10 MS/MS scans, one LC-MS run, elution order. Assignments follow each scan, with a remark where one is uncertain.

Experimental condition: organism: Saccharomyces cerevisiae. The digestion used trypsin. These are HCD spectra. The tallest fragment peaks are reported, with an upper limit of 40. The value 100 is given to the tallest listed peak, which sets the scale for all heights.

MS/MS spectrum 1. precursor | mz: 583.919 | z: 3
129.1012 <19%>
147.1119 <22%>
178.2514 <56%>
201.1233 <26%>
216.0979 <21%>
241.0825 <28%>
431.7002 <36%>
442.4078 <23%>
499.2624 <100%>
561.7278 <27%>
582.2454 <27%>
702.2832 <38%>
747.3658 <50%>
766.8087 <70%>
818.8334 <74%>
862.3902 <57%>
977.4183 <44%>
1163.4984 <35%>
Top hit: ISQEEGEDN(deam)GGEDNKK
Probability correct: 0.90
Modifications: deamidation on N9
Elemental formula: C68H108N20O34
Monoisotopic mass: 1748.7337 Da
Order taken from the database: Q3-E5, G6-E7, G10-K15
Peak identities: y15++ 818.8334; y14-NH3++ 766.8087; y8 862.3902; y7 747.3658; y9 977.4183; y13-H2O++ 702.2832; y8++ 431.7002; y11++ 582.2454; b2 201.1233; y1 147.1119; internal SQ 216.0979; y1-H2O 129.1012

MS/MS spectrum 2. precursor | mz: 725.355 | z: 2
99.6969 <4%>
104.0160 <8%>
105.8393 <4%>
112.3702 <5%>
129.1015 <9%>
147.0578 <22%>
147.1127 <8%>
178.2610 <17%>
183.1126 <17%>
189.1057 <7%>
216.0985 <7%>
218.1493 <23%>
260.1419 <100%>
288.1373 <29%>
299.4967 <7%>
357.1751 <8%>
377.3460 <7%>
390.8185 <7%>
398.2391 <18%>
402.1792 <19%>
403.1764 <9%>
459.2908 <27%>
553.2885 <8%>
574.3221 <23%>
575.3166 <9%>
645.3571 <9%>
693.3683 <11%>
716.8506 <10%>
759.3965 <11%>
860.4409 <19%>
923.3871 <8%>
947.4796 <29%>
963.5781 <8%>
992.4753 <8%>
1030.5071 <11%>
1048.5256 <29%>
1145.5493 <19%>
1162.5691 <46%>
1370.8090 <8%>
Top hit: C[+71.0371]LNTSTNAN[+0.9840]GAIAK
Probability correct: 0.90
Peak identities: a2 260.1419; y12 1162.5691; b2 288.1373; y10 947.4796; y11 1048.5256; y5 459.2908; y2 218.1493; y6 574.3221; a1 147.0578; b3 402.1792; y9 860.4409; y12-NH3 1145.5493; y8 759.3965; y11-H2O 1030.5071; y1-H2O 129.1015; y7 645.3571; y1 147.1127; internal N[+0.9840]GAI 357.1751; internal NT 216.0985

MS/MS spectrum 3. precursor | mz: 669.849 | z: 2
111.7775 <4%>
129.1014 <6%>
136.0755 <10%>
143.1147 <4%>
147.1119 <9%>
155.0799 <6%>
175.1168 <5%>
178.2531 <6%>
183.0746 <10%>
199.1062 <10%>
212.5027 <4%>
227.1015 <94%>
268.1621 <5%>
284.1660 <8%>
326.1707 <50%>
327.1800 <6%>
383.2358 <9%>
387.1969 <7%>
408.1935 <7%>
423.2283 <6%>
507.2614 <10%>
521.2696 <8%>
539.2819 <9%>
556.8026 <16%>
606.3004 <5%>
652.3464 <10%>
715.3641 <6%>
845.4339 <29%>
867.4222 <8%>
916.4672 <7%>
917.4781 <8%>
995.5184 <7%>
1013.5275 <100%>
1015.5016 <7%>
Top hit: PEVPAPTKNEEK
Probability correct: 0.90
Modifications: none
Elemental formula: C58H95N15O21
Monoisotopic mass: 1337.6827 Da
Order taken from the database: P1-E2, P6-E11
Peak identities: y9 1013.5275; b2 227.1015; b3 326.1707; y7 845.4339; y10++ 556.8026; y9++ 507.2614; a2 199.1062; y1 147.1119; b9-NH3 917.4781; y8 916.4672; y9-H2O 995.5184; b4 423.2283; y1-H2O 129.1014

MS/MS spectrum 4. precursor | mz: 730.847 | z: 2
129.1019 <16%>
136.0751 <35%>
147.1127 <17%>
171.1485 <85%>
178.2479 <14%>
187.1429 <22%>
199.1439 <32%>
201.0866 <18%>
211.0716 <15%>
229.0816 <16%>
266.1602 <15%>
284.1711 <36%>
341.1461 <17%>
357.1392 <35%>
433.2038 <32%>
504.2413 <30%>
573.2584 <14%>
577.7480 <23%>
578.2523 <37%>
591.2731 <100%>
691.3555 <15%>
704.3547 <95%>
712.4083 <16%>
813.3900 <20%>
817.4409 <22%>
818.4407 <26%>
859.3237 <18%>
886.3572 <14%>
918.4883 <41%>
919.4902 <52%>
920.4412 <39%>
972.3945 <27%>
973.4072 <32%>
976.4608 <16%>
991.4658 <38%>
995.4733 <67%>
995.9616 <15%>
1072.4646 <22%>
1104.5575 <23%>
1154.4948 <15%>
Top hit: (ac)-ADQLANDTENSLK
Probability correct: 0.55
Competing matches: (ac)-ADQLANDTENSIK (0.25)
Peak identities for the leading candidate: y8 920.4412; y9 991.4658; b3 357.1392; y10 1104.5575; a2 201.0866; y1 147.1127; b2 229.0816; y1-H2O 129.1019; b2-H2O 211.0716; y6 691.3555

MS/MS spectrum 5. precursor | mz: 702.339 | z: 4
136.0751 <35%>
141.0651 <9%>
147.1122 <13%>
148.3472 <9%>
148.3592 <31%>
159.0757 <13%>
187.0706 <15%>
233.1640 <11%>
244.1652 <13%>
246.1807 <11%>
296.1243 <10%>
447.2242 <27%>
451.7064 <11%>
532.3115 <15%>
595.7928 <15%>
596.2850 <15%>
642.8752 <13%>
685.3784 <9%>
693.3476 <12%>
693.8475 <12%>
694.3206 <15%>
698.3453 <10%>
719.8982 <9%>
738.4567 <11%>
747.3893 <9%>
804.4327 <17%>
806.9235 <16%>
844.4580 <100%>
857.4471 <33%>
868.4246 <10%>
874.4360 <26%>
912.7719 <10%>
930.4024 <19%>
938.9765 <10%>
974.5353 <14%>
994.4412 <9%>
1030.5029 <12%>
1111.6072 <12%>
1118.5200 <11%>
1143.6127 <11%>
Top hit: ADYESHNLYTC[+71.0371]EVVHK[+42.0106]TSSSPVVK
Probability correct: 0.40
Peak identities: imm Y 136.0751; y15++ 857.4471; b8 930.4024; y14++ 806.9235; b2 187.0706; a2 159.0757; y1 147.1122; y10 1111.6072; y2 246.1807; y16++ 938.9765; y13++ 719.8982; y7-H2O 685.3784

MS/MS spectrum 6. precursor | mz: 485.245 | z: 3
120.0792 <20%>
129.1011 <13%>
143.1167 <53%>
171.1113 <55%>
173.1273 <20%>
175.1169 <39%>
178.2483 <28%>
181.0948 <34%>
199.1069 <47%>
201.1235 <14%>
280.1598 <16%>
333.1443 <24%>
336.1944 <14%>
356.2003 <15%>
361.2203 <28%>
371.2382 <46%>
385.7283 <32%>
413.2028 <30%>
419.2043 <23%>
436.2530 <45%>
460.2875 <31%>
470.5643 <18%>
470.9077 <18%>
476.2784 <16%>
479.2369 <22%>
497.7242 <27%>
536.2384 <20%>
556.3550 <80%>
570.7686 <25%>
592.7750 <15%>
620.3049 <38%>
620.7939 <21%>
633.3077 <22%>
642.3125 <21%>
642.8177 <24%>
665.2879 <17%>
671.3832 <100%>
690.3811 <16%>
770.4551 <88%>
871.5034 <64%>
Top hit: GIVLDEVTEVSVR with a calcium ion in place of two protons (+37.947 Da) (unlocalised)
Probability correct: 0.90
Peak identities: b2 171.1113; a2 143.1167; y1 175.1169; y4 460.2875; y3 361.2203; y11++ 13C 642.8177; y11-H2O++ 633.3077; p-H2O+++ 479.2369; y11++ 642.3125; b5 536.2384; b6 665.2879; y6 690.3811; y10++ 592.7750

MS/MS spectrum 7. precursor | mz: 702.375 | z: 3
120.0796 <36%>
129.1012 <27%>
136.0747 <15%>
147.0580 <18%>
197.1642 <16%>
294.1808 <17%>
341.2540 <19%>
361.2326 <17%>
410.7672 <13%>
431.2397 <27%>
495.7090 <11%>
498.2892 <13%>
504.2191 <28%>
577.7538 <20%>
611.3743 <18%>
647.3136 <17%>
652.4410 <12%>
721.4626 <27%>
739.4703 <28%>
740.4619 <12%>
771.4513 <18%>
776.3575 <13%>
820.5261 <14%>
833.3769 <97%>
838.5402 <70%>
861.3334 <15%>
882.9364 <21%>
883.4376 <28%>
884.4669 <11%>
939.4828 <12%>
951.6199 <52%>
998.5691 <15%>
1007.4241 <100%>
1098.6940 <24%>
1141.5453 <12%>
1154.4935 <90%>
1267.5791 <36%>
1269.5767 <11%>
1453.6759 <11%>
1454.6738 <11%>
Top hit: KVLPTLSVLFC[+71.0371]GETDHFK
Probability correct: 0.40
Peak identities: y8 1007.4241; y7 833.3769; y9 1154.4935; b8 838.5402; b9 951.6199; imm F 120.0796; y10 1267.5791; y8++ 504.2191; b7 739.4703; y15++ 13C 883.4376; b7-H2O 721.4626; y3 431.2397; y1-H2O 129.1012; b10 1098.6940; y15++ 882.9364; y9++ 577.7538; b3 341.2540; internal PTLSVL 611.3743; y2 294.1808; b7-H2O++ 361.2326; y5 647.3136; b8-H2O 820.5261; y6 776.3575; b8-H2O++ 410.7672; internal PTLSV 498.2892; y16++ 939.4828; b6 652.4410; y8-NH3++ 495.7090; y12 13C 1454.6738; y12 1453.6759

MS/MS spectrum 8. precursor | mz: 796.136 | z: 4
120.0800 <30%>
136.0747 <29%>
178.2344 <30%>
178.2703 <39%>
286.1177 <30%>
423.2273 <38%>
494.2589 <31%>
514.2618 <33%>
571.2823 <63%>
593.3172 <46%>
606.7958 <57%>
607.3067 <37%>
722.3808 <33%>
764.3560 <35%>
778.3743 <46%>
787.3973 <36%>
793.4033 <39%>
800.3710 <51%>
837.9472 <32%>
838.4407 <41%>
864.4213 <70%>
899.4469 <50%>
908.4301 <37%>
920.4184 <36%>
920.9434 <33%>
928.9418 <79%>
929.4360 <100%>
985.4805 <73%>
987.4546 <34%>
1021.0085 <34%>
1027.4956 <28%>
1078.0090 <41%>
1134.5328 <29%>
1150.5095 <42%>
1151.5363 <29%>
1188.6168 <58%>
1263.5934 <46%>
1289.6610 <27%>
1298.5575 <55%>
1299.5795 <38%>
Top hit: FPM(ox)HVTAVQNAIESITKGDSMDAEVAFEK
Probability correct: 0.70
Peak identities: y17++ 13C 929.4360; y17++ 928.9418; y18++ 985.4805; y16++ 864.4213; b10++ 571.2823; b11++ 606.7958; y12 1298.5575; b7 800.3710; b8 899.4469; y20++ 1078.0090; y7 793.4033; y3 423.2273; y8 908.4301; y17-NH3++ 920.4184; y14++ 764.3560; y19++ 1021.0085; y6 722.3808; b9++ 514.2618; y4 494.2589; imm F 120.0800; b9 1027.4956

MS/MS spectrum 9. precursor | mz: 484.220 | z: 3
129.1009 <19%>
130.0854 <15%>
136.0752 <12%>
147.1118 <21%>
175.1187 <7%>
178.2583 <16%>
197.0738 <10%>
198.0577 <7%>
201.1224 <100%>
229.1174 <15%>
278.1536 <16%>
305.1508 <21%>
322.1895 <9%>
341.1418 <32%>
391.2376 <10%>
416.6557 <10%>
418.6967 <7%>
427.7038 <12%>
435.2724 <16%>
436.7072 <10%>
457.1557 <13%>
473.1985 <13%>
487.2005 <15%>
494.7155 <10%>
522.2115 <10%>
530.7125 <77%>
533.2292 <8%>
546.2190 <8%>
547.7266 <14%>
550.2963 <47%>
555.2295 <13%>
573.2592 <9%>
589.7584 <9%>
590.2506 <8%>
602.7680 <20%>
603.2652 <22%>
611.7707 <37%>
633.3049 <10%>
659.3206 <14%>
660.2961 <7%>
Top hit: DILSVDYTDIMK plus a calcium ion in place of two protons (+37.947 Da), site not determined
Probability correct: 0.40
Peak identities: a2 201.1224; y10++ 611.7707; y10-H2O++ 13C 603.2652; y1 147.1118; y10-H2O++ 602.7680; y1-H2O 129.1009; y2 278.1536; y1-NH3 130.0854; b2 229.1174; y9++ 555.2295; imm Y 136.0752; y3 391.2376; y9-H2O++ 546.2190

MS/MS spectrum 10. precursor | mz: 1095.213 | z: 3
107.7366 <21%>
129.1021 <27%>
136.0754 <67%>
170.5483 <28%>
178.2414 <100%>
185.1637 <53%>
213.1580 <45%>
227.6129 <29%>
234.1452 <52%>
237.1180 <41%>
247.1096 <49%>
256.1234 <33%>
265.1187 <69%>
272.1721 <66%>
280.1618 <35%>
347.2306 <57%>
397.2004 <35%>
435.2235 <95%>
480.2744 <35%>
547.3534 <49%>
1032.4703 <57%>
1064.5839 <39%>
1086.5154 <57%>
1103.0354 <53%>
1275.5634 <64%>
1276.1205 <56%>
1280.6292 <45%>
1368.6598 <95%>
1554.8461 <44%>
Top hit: YTIGLGQTNMSFVN(deam)DREDIYSMSLTVLSK
Probability correct: 0.70
Competing matches: YTIGLGQTN(deam)MSFVNDREDIYSMSLTVLSK (0.10); YTIGLGQTNMSFVNDREDIYSMSLTVLSK via the M+1 peak (0.05)
Peak identities for the leading candidate: y24++ 1368.6598; b4 435.2235; b2 265.1187; imm Y 136.0754; y3 347.2306; y22++ 1276.1205; y19++ 1103.0354; y2 234.1452; y5 547.3534; b2-H2O 247.1096; y1-H2O 129.1021